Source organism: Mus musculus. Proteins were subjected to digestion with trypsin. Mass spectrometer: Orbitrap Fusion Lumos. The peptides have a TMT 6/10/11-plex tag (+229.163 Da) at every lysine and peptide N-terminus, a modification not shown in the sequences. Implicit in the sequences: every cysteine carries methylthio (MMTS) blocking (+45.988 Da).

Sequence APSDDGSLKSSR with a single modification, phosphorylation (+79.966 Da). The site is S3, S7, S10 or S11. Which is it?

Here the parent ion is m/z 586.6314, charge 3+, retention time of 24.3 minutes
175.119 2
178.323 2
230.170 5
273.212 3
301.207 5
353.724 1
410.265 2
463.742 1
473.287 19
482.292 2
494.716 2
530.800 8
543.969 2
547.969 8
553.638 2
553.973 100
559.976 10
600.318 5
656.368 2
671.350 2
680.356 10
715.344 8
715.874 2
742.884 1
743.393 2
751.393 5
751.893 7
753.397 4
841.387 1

Modified at S7: APSDDGS[Phospho]LKSSR. For y4 2+ at 353.724 and y5 2+ at 410.265, S7 gives a match and placement on S10 gives none. Ion evidence (b4 at 600.318 and b5 at 715.344) fits S7, not S3. The observation of y4 2+ at 353.724 and y5 2+ at 410.265 is consistent with S7 and inconsistent with S11.

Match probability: 99%
Peak annotations:
553.973: precursor-H3PO4 3+
473.287: y7-H3PO4 2+
680.356: y11-H3PO4 2+
715.344: b5
530.800: y8-H3PO4 2+
600.318: b4
230.170: cleaved tag
301.207: b1
273.212: a1
410.265: y5 2+
175.119: y1
656.368: b9-H3PO4 2+
743.393: b11-H3PO4 2+
841.387: b7-H3PO4
353.724: y4 2+